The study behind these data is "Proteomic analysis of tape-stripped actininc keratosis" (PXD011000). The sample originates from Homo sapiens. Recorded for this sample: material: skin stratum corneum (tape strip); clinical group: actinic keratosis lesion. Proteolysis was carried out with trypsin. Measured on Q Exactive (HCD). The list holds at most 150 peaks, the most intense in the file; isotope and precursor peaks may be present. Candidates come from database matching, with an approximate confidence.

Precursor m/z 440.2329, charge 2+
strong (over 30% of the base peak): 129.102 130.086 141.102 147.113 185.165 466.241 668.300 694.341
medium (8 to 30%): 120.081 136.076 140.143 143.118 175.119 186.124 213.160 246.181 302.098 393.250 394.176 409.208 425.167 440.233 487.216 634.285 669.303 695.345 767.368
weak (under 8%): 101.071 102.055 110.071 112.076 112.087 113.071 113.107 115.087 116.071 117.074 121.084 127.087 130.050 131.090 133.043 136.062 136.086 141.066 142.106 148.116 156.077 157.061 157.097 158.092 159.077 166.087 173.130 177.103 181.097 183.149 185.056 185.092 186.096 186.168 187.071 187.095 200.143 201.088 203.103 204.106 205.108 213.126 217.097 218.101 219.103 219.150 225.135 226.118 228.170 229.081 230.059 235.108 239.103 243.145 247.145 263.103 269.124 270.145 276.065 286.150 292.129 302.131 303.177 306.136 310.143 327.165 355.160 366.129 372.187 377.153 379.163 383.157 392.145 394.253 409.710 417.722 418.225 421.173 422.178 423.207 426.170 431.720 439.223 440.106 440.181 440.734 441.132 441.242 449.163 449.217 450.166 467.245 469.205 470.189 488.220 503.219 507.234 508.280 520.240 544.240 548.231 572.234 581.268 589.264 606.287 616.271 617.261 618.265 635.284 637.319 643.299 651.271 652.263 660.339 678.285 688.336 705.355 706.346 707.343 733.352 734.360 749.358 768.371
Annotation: 147.113 y1+ | 246.181 y2+ | 393.250 y3+ | 508.280 y4+ | 637.319 y5+ | 694.341 y6+ | 186.124 b1+ | 243.145 b2+ | 372.187 b3+ | 487.216 b4+ | 634.285 b5+ | 733.352 b6+ | 129.102 y1-H2O+ | 130.086 y1-NH3+ | 228.170 y2-H2O+ | 225.135 b2-H2O+ | 226.118 b2-NH3+ | 355.160 b3-NH3+ | 469.205 b4-H2O+ | 470.189 b4-NH3+ | 235.108 b4-H2O++ | 616.271 b5-H2O+ | 617.261 b5-NH3+ | 606.287 a5+ | 705.355 a6+ | 431.720 p-NH3++ | 440.233 p++ | 302.098 internal-GED | 392.145 internal-EDF | 102.055 E immonium | 120.081 F immonium | 121.084 F immonium 13C | 131.090 y1-NH3+ 13C | 148.116 y1+ 13C | 394.253 y3+ 13C | 440.734 p++ 13C | 488.220 b4+ 13C | 618.265 b5-NH3+ 13C | 635.284 b5+ 13C | 695.345 y6+ 13C | 734.360 b6+ 13C
Candidates, best first:
1. (cam)-KGEDFVK (confidence 80%)
2. K(cam)GEDFVK (confidence 5%)
The fragments leave the site open.
Source protein: Malate dehydrogenase, mitochondrial (MDH2, P40926)
Position in protein: 329-335
Precursor neutral mass: 878.451 Da